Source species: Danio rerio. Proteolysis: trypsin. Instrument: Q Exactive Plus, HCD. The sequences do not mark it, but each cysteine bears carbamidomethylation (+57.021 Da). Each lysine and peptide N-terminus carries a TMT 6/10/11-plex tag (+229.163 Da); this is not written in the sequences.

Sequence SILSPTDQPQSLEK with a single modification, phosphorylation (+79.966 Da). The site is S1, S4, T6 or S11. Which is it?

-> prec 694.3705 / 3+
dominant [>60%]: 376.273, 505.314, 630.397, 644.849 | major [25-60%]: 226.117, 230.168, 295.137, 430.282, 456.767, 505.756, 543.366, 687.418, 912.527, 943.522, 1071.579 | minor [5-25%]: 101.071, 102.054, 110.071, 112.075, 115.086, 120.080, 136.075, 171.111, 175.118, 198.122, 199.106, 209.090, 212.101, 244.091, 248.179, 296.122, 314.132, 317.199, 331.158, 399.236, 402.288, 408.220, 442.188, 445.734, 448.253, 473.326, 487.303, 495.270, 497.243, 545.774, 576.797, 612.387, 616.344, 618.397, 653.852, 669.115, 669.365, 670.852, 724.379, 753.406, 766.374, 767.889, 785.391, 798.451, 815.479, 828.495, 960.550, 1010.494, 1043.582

Evidence: y6++ at 505.756, b7 at 943.522 and b8 at 1071.579. Fits S11. Does not fit T6. For b4 at 630.397, b7 at 943.522 and b8 at 1071.579, S11 gives a match and placement on S4 gives none. On the basis of b4 at 630.397, b7 at 943.522 and b8 at 1071.579, the site that fits is S11, not S1. The site is S11, and the peptide is written SILSPTDQPQS[Phospho]LEK.

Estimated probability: 0.99
Matched peaks:
ion	m/z
b4	630.40
y1	376.27
y2	505.31
b7	943.52
y6-H3PO4++	456.77
b8	1071.58
b3	543.37
y4-H3PO4	687.42
cleaved tag	230.17
y6++	505.76
int QP	226.12
y6-H3PO4	912.53
b2	430.28
y3	618.40
b6	828.50
b4-H2O	612.39
b1	317.20
y5-H3PO4	815.48
int PTD	314.13
Imm-Q	101.07
y4	785.39
y2-H2O	487.30
int PTDQ	442.19
int PTD-H2O	296.12
a8	1043.58
y6-NH3++	497.24
int QP-CO	198.12
a2	402.29
y6	1010.49
int PT-CO	171.11
int DQ	244.09
Imm-E	102.05
int PT	199.11